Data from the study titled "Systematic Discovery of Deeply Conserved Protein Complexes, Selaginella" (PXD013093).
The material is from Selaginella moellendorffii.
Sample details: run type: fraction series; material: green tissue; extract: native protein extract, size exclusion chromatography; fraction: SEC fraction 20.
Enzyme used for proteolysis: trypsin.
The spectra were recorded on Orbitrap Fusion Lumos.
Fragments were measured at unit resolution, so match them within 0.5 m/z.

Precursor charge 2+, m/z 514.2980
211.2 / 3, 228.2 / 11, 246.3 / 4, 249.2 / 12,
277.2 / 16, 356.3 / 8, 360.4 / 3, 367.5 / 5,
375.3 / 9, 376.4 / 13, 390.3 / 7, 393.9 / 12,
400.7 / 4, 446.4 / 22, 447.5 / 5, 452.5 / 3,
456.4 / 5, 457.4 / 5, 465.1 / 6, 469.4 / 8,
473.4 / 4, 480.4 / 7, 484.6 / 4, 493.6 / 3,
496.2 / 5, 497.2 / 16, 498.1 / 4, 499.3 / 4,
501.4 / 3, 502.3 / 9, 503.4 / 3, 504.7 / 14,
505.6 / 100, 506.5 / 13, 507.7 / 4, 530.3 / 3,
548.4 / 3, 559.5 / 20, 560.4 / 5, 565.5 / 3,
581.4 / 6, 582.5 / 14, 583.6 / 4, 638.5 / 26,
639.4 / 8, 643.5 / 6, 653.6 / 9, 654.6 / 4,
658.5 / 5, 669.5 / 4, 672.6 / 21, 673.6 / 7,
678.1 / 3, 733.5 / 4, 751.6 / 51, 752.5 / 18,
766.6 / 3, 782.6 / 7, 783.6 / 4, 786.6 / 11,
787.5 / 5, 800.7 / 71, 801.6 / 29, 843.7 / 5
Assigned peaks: 246.3 (y2 +AR) | 375.3 (y3 +E) | 446.4 (y4 +A) | 559.5 (y5 +L) | 672.6 (y6 +L) | 800.7 (y7 +Q) | 228.2 (b2 +VQ) | 356.3 (b3 +Q) | 469.4 (b4 +L) | 582.5 (b5 +L) | 653.6 (b6 +A) | 211.2 (b2-NH3) | 452.5 (b4-NH3) | 565.5 (b5-NH3) | 505.6 (precursor-H2O++) | 447.5 (y4 M+1) | 560.4 (y5 M+1) | 583.6 (b5 M+1) | 654.6 (b6 M+1) | 673.6 (y6 M+1) | 801.6 (y7 M+1)
Ranking:
  VQQLLAEAR, 99%
Molecular formula: C44H78N14O14
Calculated mass: 1026.5822 Da
Measured neutral mass: 1026.581 Da